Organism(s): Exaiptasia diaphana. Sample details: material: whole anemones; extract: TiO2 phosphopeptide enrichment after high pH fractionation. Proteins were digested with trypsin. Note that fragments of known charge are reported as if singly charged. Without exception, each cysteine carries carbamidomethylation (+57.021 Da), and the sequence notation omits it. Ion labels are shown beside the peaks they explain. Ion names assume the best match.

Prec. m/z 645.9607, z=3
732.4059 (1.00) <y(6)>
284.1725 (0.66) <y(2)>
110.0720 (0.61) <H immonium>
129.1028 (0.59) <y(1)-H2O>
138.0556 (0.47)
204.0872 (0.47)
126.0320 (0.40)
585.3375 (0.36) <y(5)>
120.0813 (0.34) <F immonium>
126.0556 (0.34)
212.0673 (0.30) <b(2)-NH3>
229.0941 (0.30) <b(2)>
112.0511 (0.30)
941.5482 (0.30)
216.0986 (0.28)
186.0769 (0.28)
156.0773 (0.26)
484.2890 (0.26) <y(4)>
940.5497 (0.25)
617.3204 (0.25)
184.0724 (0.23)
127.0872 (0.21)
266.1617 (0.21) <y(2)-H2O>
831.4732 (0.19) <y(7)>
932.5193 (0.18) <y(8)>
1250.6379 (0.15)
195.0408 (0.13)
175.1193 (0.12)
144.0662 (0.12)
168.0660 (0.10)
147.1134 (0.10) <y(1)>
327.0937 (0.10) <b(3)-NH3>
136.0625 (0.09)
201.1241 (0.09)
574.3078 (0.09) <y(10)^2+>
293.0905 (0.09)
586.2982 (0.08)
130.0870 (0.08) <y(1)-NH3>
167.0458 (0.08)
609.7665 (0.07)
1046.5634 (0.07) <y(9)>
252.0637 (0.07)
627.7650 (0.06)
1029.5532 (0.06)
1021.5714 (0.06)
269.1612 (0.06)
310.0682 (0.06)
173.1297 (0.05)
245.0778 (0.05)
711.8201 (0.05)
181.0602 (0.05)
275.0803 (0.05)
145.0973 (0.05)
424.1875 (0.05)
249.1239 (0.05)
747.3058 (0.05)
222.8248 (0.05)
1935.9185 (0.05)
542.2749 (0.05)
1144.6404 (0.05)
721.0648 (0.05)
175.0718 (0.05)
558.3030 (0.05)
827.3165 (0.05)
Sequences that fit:
* NNDSDENTNTVFTSLHK | 0.99
Modifications: none | Chemical formula: C79H122N24O33 | Calculated monoisotopic mass: 1934.8606 Da | Matched intensity: 46% | Backbone bonds with an ion: 10 of 16 | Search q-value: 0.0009 | Neutral mass: 1934.860 Da